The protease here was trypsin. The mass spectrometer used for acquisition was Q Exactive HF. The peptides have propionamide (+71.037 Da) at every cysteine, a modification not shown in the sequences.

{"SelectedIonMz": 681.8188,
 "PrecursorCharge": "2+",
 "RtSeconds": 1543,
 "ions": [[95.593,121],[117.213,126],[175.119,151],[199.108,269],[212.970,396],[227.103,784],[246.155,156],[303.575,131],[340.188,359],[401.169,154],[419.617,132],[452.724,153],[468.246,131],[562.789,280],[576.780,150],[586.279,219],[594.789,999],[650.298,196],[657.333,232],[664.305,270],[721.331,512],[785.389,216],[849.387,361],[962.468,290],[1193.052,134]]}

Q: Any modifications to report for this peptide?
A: Yes, the peptide has oxidation on M9.

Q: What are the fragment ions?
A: 175.119 y_1+; 199.108 PE-CO internal; 227.103 PE internal; 246.155 y_2+; 340.188 PEL internal; 401.169 b_4+; 468.246 PELQ internal; 562.789 y_10-CH4SO++; 586.279 y_10-NH3++; 594.789 y_10++; 650.298 y_5+; 657.333 y_6-CH4SO+; 721.331 y_6+; 785.389 y_7-CH4SO+; 849.387 y_7+; 962.468 y_8+

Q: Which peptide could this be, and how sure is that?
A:
#1 SSPELQAQM[+15.9949]EAR (firm, 99%)

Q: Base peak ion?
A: Ion y_10++ is the peak at m/z 594.789: the last 10 residues (PELQAQMEAR), charge 2+.

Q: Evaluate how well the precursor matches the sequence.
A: m/z (calc) = 681.8195; error = -1.1 ppm.